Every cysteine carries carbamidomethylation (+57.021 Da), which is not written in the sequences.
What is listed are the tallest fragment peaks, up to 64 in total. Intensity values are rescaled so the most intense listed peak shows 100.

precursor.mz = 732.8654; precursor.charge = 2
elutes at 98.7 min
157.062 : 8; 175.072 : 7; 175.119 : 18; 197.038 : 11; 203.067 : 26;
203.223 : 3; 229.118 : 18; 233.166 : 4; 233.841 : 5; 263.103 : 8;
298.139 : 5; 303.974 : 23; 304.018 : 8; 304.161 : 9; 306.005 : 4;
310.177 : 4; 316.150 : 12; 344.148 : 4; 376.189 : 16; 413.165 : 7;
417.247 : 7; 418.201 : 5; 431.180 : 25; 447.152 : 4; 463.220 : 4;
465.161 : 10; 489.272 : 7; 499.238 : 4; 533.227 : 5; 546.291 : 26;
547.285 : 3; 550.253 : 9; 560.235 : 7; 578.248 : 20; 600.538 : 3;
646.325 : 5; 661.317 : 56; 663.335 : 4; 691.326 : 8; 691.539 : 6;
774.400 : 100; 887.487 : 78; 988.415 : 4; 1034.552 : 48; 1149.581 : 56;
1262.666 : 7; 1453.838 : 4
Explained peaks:
175.119 → y1
304.161 → y2
417.247 → y3
546.291 → y4
661.317 → y5
774.400 → y6
887.487 → y7
1034.552 → y8
1149.581 → y9
1262.666 → y10
203.067 → b2
316.150 → b3
431.180 → b4
578.248 → b5
691.326 → b6
298.139 → b3-H2O
413.165 → b4-H2O
560.235 → b5-H2O
175.072 → a2
550.253 → a5
663.335 → a6
229.118 → internal-DI
263.103 → internal-DF
344.148 → internal-DID
376.189 → internal-IDF
489.272 → internal-IDFL
Possible sequences:
#1 SDIDFLIDEIER, probability 0.99
PTMs: none
Theoretical neutral mass: 1463.7144 Da
Mass error: +1.3 ppm
Explained intensity: 82%
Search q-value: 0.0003
Order taken from the database: S1-D2

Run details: organism=Danio rerio. The sample: material: photoreceptor outer segments (retina); genotype: wild type sibling; time: adult, 5 months; extract: sucrose gradient enriched outer segments. Digest: trypsin. Fragment spectra were generated by HCD and measured on Q Exactive HF.